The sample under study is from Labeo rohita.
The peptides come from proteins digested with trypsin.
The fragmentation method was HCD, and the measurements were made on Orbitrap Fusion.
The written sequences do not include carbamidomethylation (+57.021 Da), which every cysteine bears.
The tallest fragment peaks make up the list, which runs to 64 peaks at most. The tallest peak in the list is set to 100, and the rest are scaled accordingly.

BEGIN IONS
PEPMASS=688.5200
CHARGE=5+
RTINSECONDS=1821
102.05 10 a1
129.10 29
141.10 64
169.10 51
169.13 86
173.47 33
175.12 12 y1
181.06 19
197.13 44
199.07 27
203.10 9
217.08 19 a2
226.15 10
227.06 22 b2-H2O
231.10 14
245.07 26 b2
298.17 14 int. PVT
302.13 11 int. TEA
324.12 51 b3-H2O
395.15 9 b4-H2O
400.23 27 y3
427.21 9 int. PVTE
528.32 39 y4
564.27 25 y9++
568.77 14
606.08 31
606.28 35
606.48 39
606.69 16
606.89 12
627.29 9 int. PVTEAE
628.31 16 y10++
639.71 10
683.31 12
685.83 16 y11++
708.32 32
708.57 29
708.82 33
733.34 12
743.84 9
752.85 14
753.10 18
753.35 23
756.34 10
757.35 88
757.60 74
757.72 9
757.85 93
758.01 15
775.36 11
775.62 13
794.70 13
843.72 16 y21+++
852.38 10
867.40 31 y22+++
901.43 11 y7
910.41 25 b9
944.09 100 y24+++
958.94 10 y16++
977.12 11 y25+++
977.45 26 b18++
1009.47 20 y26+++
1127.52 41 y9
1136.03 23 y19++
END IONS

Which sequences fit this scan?
EDPAPVTEAEEPKESSEKDDKPEEEDKPQR
Estimated probability: 99%

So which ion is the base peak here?
The peak at m/z 944.09 is the ion y24+++, which here means the last 24 residues (TEAEEPKESSEKDDKPEEEDKPQR), charge 3+.

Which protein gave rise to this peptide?
Troponin cardiac muscle isoforms-like protein (ROHU_001063, A0A498P2N6), residues 44 to 73 (shared; other genes: 1).

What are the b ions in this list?
b2, b9 and b18.

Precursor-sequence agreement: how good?
Calculated m/z: 688.5192; error: +1.2 ppm.